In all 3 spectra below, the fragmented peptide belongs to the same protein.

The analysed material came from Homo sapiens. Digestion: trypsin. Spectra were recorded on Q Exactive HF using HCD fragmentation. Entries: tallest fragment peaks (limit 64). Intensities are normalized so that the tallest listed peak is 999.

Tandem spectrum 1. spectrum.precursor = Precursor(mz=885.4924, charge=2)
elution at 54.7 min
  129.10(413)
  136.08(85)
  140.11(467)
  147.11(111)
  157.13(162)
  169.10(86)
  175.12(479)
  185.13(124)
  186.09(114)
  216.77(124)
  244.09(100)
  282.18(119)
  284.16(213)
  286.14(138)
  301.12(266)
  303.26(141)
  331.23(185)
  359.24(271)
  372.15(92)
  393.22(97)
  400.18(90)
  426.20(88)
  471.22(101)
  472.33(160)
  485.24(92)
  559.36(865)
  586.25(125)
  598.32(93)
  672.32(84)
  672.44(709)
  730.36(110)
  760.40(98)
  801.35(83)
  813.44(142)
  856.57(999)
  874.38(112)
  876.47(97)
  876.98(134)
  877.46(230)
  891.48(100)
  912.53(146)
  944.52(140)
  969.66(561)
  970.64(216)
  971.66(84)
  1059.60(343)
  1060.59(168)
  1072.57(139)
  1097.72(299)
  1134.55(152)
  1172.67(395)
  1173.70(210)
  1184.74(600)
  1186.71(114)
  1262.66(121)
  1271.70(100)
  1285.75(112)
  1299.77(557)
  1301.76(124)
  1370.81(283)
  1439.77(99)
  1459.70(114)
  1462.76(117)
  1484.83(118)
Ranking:
#1 VGENADSQIK(prop)LSIK(prop)R - high
Annotation:
129.10,a(2)+
175.12,y(1)+
186.09,internal-NA
244.09,internal-EN
286.14,b(3)+
301.12,internal-GEN
359.24,y(2)+
372.15,internal-GENA
400.18,b(4)+
471.22,b(5)+
472.33,y(3)+
559.36,y(4)+
586.25,b(6)+
672.44,y(5)+
801.35,b(8)+
856.57,y(6)+
876.98,precursor-NH3++
969.66,y(7)+
1097.72,y(8)+
1184.74,y(9)+
1299.77,y(10)+
1370.81,y(11)+
1484.83,y(12)+

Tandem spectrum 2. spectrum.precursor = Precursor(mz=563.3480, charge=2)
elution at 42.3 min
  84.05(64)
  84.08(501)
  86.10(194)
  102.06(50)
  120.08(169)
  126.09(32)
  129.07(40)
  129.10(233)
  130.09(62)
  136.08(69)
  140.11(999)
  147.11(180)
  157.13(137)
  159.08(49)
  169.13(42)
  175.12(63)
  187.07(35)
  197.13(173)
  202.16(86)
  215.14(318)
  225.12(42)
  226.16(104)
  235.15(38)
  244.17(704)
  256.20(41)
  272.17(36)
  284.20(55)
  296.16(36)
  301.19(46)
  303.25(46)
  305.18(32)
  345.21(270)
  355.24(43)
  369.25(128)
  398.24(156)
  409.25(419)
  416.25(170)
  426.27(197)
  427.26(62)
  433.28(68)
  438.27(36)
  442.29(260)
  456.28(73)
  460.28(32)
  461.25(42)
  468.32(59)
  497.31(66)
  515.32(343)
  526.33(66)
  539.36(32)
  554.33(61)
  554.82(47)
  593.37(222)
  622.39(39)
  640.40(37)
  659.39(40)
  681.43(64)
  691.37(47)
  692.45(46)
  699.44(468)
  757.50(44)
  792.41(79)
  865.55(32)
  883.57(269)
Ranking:
#1 EIK(prop)K(prop)VATPK - high
Annotation:
84.05,Imm-E-H2O
84.08,Imm-K-NH3
86.10,Imm-L/I
102.06,a(1)+
129.10,y(1)-H2O+
130.09,y(1)-NH3+
147.11,y(1)+
215.14,a(2)+
225.12,b(2)-H2O+
226.16,y(2)-H2O+
244.17,y(2)+
256.20,internal-K(prop)V-CO
284.20,internal-K(prop)V
345.21,y(3)+
355.24,internal-K(prop)VA
369.25,internal-K(prop)K(prop)
398.24,y(4)-H2O+
409.25,b(3)-H2O+
416.25,y(4)+
427.26,b(3)+
433.28,y(7)-H2O++
442.29,y(7)++
456.28,internal-K(prop)VAT
468.32,internal-K(prop)K(prop)V
497.31,y(5)-H2O+
515.32,y(5)+
539.36,internal-K(prop)K(prop)VA
593.37,b(4)-H2O+
681.43,y(6)-H2O+
699.44,y(6)+
865.55,y(7)-H2O+
883.57,y(7)+

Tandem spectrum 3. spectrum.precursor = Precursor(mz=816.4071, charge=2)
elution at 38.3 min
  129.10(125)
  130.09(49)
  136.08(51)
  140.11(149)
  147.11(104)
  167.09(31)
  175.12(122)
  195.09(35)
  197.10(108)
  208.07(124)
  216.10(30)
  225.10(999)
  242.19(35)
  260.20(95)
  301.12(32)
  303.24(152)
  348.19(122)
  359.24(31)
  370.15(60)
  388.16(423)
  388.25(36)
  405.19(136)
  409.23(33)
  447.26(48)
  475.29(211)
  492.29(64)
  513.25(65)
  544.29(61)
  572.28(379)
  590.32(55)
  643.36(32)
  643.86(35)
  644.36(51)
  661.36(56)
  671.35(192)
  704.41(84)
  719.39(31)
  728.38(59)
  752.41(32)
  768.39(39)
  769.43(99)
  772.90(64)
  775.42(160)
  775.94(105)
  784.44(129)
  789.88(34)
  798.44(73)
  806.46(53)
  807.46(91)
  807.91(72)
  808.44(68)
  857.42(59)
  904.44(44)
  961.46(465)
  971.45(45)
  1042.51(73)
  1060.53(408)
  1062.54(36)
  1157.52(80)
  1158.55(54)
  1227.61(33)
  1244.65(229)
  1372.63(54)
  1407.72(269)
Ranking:
#1 SHYK(prop)VGENADSQIK - high
Annotation:
129.10,y(1)-H2O+
130.09,y(1)-NH3+
136.08,Imm-Y
147.11,y(1)+
197.10,a(2)+
216.10,internal-SQ
225.10,b(2)+
242.19,y(2)-H2O+
260.20,y(2)+
301.12,internal-GEN
348.19,internal-YK(prop)
370.15,b(3)-H2O+
388.16,b(3)+
388.25,y(3)+
447.26,internal-YK(prop)V
475.29,y(4)+
544.29,a(4)+
572.28,b(4)+
590.32,y(5)+
643.36,a(5)+
661.36,y(6)+
671.35,b(5)+
728.38,b(6)+
772.90,y(13)++
857.42,b(7)+
904.44,y(8)+
961.46,y(9)+
971.45,b(8)+
1042.51,b(9)+
1060.53,y(10)+
1157.52,b(10)+
1227.61,y(11)-NH3+
1244.65,y(11)+
1372.63,b(12)+
1407.72,y(12)+

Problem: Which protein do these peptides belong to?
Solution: Histone H1.0 (H1-0, P07305).

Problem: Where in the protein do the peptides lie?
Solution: SHYKVGENADSQIK (56-69), VGENADSQIKLSIKR (60-74), EIKKVATPK (113-121).

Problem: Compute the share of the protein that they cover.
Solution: They cover 28 of 194 residues (14%).